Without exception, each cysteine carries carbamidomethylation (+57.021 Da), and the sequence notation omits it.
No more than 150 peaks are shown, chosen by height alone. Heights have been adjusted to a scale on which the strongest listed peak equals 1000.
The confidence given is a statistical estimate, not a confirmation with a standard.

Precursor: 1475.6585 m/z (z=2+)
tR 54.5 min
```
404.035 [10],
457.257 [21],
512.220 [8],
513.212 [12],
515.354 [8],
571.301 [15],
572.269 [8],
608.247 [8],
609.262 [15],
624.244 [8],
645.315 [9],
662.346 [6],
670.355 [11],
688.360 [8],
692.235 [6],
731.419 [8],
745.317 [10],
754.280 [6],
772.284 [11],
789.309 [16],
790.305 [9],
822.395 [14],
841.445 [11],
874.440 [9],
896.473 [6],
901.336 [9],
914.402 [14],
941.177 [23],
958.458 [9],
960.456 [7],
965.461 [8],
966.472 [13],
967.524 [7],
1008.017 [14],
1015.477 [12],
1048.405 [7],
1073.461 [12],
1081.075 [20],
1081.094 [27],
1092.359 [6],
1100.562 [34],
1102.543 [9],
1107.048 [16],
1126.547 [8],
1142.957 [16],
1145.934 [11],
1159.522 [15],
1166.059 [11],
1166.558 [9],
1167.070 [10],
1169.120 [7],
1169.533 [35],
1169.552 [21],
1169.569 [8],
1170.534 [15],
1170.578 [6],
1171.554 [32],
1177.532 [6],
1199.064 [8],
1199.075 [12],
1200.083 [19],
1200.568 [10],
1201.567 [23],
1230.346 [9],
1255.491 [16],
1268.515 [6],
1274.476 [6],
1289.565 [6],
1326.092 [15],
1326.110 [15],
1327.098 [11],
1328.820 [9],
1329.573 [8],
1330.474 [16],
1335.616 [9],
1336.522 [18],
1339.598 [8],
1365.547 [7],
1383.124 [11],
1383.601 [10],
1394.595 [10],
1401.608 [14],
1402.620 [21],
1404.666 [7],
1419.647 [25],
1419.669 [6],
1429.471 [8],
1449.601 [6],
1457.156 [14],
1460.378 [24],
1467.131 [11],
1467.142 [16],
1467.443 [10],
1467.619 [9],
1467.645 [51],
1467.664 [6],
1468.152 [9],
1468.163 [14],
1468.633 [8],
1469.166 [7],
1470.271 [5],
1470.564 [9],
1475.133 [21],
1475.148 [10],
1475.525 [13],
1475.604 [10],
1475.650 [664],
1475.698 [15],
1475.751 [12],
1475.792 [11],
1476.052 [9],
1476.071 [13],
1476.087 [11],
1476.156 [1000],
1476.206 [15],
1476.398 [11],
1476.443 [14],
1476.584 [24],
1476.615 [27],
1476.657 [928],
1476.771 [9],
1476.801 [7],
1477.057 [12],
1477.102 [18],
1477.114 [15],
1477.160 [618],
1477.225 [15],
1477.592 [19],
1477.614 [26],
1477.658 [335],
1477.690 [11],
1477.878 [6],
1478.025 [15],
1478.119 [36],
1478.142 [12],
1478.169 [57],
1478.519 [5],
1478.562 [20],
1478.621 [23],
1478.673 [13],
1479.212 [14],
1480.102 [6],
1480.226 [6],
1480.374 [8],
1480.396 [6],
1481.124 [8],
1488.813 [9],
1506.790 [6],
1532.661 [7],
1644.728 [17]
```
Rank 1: EGNPNNYQFIEIMACPGGCINGGGQPR
Confidence: good
Modified residues: only the fixed ones
Chemical formula: C123H188N38O41S3
Calculated monoisotopic mass: 2949.2956 Da
Matched intensity: 6%
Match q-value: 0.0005
Protein match: NAD(P)H-quinone oxidoreductase subunit I, chloroplastic (NEF87_001209, A0ABY6HR14)
Protein positions: 488-514
Organism: Candidatus Lokiarchaeum
Marked peaks:
457.257	y4
512.220	b5
571.301	y6
608.247	b6-H2O
772.284	b7-NH3
789.309	b7
958.458	y9
1015.477	y10
1159.522	b10-H2O
1169.552	y12
1177.532	b10
1289.565	b11-NH3
1329.573	y13
1383.601	y14-NH3
1402.620	b12-NH3
1419.647	b12
1467.142	precursor-NH3++
1467.645	precursor-NH3++ isotope
1468.152	precursor-NH3++ 2nd isotope
1532.661	b13-H2O
1644.728	y16

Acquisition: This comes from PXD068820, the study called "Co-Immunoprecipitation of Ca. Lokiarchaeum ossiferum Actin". Sample: Candidatus Lokiarchaeum ossiferum. Sample conditions: material: formaldehyde-crosslinked cell lysate; treatment: IgG beads (control); extract: immunoprecipitation, on-bead digest. Protease: trypsin. Spectra from timsTOF HT.